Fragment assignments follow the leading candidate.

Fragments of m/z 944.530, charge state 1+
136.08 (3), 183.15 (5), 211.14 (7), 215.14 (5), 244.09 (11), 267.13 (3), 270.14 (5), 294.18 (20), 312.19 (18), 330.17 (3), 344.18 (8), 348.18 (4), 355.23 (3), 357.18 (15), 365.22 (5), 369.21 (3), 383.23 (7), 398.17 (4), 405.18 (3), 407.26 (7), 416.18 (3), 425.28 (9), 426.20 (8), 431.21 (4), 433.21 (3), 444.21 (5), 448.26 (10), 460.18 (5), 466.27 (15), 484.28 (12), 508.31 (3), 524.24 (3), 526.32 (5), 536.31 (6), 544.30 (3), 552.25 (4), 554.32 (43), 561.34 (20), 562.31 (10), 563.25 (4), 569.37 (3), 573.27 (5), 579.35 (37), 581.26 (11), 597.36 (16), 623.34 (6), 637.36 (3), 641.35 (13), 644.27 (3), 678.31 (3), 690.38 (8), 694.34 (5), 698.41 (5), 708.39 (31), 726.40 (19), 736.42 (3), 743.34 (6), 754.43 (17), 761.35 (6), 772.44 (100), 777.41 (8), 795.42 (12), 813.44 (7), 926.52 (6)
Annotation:
y3 +ESL	348.18
y5 +TL	562.31
y7 +PL	772.44
b3 +TAP	270.14
b4 +L	383.23
b5 +T	484.28
b6 +L	597.36
b7 +E	726.40
b8 +S	813.44
y3-H2O	330.17
y5-H2O	544.30
y7-H2O	754.43
b4-H2O	365.22
b5-H2O	466.27
b6-H2O	579.35
b7-H2O	708.39
b8-H2O	795.42
a4	355.23
a6	569.37
a7	698.41
prec-H2O	926.52
int PL-CO	183.15
int PL	211.14
int LT	215.14
int PLT-H2O	294.18
int PLT	312.19
int TLE	344.18
int PLTL	425.28
int TLES	431.21
int PLTLE	554.32
int PLTLES	641.35
Ranked matches:
#1 TAPLTLESL | 99%
Modified residues: none | Chemical formula: C42H73N9O15 | Calculated monoisotopic mass: 943.5226 Da | Matched intensity: 70% | From protein: F-box only protein 3 (FBXO3, Q9UK99) | Protein positions: 8-16 | Protein's organism: Homo sapiens | Precursor neutral mass: 943.523 Da

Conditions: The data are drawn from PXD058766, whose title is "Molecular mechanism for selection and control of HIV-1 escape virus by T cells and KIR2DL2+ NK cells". The study covers Homo sapiens and Human immunodeficiency virus 1. Conditions of this sample: strain: CD4.221-C*12:02; material: B lymphoblastoid cells; treatment: HIV-1 NL4-3 PolV472A infection; genotype: virus Pol V472A mutant; time: 3 days post infection; extract: HLA class I peptides (W6/32 immunoprecipitation); fraction: odd fraction pool. No digest: the peptides were measured without adding a protease. Instrument | Q Exactive HF.